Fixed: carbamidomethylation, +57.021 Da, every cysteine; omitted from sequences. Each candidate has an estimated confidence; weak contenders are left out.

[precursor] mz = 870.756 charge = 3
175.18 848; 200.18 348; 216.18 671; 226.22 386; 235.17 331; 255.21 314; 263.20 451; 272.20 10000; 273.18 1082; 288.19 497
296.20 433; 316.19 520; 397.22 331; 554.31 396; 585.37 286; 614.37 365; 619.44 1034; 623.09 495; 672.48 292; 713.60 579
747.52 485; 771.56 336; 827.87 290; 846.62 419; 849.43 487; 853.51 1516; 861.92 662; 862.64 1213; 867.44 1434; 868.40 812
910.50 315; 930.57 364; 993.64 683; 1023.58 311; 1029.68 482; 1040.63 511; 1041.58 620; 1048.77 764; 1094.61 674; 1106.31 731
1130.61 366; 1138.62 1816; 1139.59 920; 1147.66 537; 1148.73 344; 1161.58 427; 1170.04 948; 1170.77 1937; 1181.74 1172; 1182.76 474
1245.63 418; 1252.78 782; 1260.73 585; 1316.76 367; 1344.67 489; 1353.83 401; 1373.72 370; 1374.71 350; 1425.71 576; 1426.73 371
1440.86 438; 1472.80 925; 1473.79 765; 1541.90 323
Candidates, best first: {"KPPSEASELTFEGVPMTHSPTDPR": "strong"}
Mods: none | Theoretical neutral mass: 2609.2432 Da | Share of listed intensity explained: 43% | Bond coverage: 11 of 23 | Protein: Myosin light chain kinase 2, skeletal/cardiac muscle (MYLK2, Q9H1R3) | Protein positions: 166-189 | Protein's organism: Homo sapiens | Residues the ladder does not order: K1-P2, P3-T10, F11-E12, T17-H18, P20-D22
Marked peaks:
175.18 848 y1; 200.18 348 n/a; 216.18 671 n/a; 226.22 386 b2; 235.17 331 n/a; 255.21 314 y2-NH3; 263.20 451 n/a; 272.20 10000 y2; 273.18 1082 n/a; 288.19 497 n/a
296.20 433 n/a; 316.19 520 n/a; 397.22 331 n/a; 554.31 396 n/a; 585.37 286 y5; 614.37 365 n/a; 619.44 1034 y11^2; 623.09 495 n/a; 672.48 292 y6; 713.60 579 n/a
747.52 485 n/a; 771.56 336 n/a; 827.87 290 n/a; 846.62 419 n/a; 849.43 487 n/a; 853.51 1516 n/a; 861.92 662 n/a; 862.64 1213 n/a; 867.44 1434 n/a; 868.40 812 n/a
910.50 315 y8; 930.57 364 n/a; 993.64 683 n/a; 1023.58 311 n/a; 1029.68 482 n/a; 1040.63 511 b10; 1041.58 620 y9; 1048.77 764 n/a; 1094.61 674 n/a; 1106.31 731 n/a
1130.61 366 n/a; 1138.62 1816 y10; 1139.59 920 y10 M+1; 1147.66 537 n/a; 1148.73 344 n/a; 1161.58 427 n/a; 1170.04 948 b22^2; 1170.77 1937 n/a; 1181.74 1172 n/a; 1182.76 474 n/a
1245.63 418 n/a; 1252.78 782 n/a; 1260.73 585 n/a; 1316.76 367 b12; 1344.67 489 n/a; 1353.83 401 n/a; 1373.72 370 b13; 1374.71 350 b13 M+1; 1425.71 576 n/a; 1426.73 371 n/a
1440.86 438 n/a; 1472.80 925 b14; 1473.79 765 b14 M+1; 1541.90 323 n/a

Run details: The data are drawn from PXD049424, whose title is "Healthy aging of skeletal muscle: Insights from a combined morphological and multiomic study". The analysed material came from Homo sapiens. Recorded for this sample: material: skeletal muscle biopsy; clinical group: healthy (no neuromuscular disorder); extract: whole tissue protein lysate, tryptic digest. Enzyme used for proteolysis: trypsin. Spectra from Orbitrap Fusion Lumos, fragmentation method HCD. Fragment masses are of low resolution, good to about 0.5 m/z.